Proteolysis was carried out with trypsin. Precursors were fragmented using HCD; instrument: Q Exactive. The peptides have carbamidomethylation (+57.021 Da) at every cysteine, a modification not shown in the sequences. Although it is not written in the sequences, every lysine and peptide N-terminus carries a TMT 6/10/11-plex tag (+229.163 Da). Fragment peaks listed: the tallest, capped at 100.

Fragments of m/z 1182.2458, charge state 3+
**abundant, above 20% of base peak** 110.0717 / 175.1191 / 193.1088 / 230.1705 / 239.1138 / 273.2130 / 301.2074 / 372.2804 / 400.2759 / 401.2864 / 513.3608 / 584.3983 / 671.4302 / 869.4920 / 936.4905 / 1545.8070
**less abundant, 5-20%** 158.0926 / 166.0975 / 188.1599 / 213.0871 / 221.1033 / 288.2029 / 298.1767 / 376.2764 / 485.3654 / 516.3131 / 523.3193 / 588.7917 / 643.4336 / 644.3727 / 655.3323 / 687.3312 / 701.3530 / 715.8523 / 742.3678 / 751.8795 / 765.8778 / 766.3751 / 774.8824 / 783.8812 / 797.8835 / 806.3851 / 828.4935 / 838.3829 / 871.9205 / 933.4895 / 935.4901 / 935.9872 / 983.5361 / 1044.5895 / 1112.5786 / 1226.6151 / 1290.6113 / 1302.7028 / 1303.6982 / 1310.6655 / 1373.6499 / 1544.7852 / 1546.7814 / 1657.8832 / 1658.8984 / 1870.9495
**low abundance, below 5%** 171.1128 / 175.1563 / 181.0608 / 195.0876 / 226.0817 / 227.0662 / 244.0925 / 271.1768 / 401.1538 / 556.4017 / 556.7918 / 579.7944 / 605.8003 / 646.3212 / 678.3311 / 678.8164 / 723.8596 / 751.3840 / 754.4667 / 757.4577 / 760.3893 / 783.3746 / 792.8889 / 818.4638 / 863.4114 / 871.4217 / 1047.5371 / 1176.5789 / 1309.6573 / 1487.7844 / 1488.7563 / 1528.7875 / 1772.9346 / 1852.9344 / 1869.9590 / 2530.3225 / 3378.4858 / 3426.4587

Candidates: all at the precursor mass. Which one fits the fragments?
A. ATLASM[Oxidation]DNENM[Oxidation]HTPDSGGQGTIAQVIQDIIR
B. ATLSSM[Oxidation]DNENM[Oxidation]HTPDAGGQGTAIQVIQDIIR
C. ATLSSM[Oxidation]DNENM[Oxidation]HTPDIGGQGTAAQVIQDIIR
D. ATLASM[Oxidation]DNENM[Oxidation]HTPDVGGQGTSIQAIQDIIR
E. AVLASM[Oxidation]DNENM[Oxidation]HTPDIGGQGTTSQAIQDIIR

E: AVLASM[Oxidation]DNENM[Oxidation]HTPDIGGQGTTSQAIQDIIR.

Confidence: 99%
Identified fragments: {"301.2074": "b1", "400.2759": "b2", "230.1705": "tag ion", "110.0717": "imm. H", "513.3608": "b3", "584.3983": "b4", "401.2864": "y3", "175.1191": "y1", "273.2130": "a1", "869.4920": "b7-CH4SO", "671.4302": "b5", "372.2804": "a2", "239.1138": "internal HT", "1658.8984": "y16 isotope", "644.3727": "y5", "213.0871": "internal PD", "485.3654": "a3", "1226.6151": "b10-CH4SO", "288.2029": "y2", "221.1033": "internal HT-H2O", "933.4895": "b7", "983.5361": "b8-CH4SO", "516.3131": "y4", "1290.6113": "b10", "1112.5786": "b9-CH4SO", "643.4336": "a5", "1657.8832": "y16", "1544.7852": "y15", "828.4935": "y7", "838.3829": "b13(2+)", "158.0926": "y1-NH3", "935.4901": "y18(2+)", "1373.6499": "b11-CH4SO", "1302.7028": "y12", "271.1768": "y2-NH3", "757.4577": "y6", "244.0925": "internal NE", "1487.7844": "y14", "1852.9344": "y18-NH3", "1869.9590": "y18", "754.4667": "b6-CH4SO", "818.4638": "b6", "1176.5789": "b9", "1047.5371": "b8", "226.0817": "internal NE-H2O", "171.1128": "internal IG", "1772.9346": "y17", "556.4017": "a4"}